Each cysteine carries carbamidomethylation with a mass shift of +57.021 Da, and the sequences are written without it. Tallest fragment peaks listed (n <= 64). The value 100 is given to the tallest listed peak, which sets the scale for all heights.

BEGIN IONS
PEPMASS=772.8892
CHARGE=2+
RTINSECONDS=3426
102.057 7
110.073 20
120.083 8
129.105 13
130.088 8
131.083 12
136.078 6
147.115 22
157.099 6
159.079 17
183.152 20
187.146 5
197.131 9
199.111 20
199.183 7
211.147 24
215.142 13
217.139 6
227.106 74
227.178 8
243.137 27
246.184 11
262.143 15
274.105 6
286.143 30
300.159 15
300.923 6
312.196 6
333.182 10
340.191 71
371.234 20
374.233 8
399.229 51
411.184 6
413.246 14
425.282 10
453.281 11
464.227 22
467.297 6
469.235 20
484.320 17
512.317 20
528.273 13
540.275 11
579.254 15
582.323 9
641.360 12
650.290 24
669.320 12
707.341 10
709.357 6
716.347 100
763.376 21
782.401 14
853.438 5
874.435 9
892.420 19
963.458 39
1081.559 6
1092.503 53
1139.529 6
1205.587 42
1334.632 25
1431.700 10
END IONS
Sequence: IPEIEAEIADMADK
P(correct): 99%
Modified residues: none
Chemical formula: C66H109N15O25S
Monoisotopic mass: 1543.7440 Da
Precursor mass error: +12.9 ppm
Intensity explained: 69%
Bond coverage: 13 of 13
Source protein: Phosphate-specific transport system accessory protein PhoU (phoU, A0A2R7ZYM6)
Measured neutral mass: 1543.764 Da
Assignments: Imm-E 102.057 | y1-H2O 129.105 | y1-NH3 130.088 | y1 147.115 | a2 183.152 | internal PE-CO 199.111 | b2 211.147 | internal EI-CO 215.142 | internal PE 227.106 | internal EI 243.137 | y2 262.143 | internal IAD 300.159 | a3 312.196 | y3 333.182 | b3 340.191 | a4 425.282 | b4 453.281 | y4 464.227 | internal PEIE 469.235 | internal PEIEA 540.275 | y5 579.254 | b5 582.323 | y6 650.290 | internal PEIEAE 669.320 | y13-H2O^2 707.341 | y13^2 716.347 | y7 763.376 | b7 782.401 | y8 892.420 | y9 963.458 | b10 1081.559 | y10 1092.503 | y11 1205.587 | y12 1334.632

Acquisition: Experimental condition: material: bacterial cells; medium: meat simulation medium; time: exponential growth phase. Peptides were produced with trypsin as the protease. Spectra were acquired by HCD fragmentation; the instrument was Q Exactive HF-X.